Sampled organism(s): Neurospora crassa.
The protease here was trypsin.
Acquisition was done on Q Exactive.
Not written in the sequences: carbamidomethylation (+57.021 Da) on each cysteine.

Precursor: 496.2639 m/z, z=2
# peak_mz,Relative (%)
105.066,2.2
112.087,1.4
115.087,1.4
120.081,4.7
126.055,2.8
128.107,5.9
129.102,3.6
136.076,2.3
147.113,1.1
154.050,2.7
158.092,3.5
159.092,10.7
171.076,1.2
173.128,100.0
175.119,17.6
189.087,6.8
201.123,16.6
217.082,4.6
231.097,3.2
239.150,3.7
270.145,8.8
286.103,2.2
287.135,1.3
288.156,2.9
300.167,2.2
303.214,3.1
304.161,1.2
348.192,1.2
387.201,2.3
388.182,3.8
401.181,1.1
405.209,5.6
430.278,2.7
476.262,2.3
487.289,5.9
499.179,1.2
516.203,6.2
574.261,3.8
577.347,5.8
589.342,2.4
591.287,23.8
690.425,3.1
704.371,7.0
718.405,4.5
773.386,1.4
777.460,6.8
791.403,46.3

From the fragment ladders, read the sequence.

Precursor m/z 496.2639 at 2+ works out to 990.513 Da neutral mass.

From a start of water plus a proton (19.018), the y ions read from the C-terminal end:
y1 175.119: +156.101 = R
y2 304.161: +129.042 = E
y3 405.209: +101.048 = T
y4 591.287: +186.078 = W
y5 704.371: +113.084 = L/I
y6 791.403: +87.032 = S
Final y -> MH+: 200.12 = a gap that fits L/I + S, or T + V (order open)

The b series is read from the N-terminus and starts from a proton (1.007):
b2 201.123: +200.116 = a gap that fits L/I + S, or T + V (order open)
b3 288.156: +87.033 = S

Combined: [gap 200.116]SLWTER. These steps give only the mass of each gap. L stands for leucine or isoleucine, which have the same mass.

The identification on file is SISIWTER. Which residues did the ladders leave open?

- SI: calculated 200.116, observed 200.116
Total: 990.513 Da calculated, 990.513 Da from the precursor.

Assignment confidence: confident
Assignments:
y(1) 175.119
y(2) 304.161
y(3) 405.209
y(4) 591.287
y(5) 704.371
y(6) 791.403
b(2) 201.123
b(3) 288.156
y(1)-NH3 158.092
y(2)-NH3 287.135
y(3)-H2O 387.201
y(3)-NH3 388.182
y(4)-NH3 574.261
y(6)-H2O 773.386
b(3)-H2O 270.145
a(2) 173.128
TE internal 231.097
immonium R-NH3 112.087
immonium W 159.092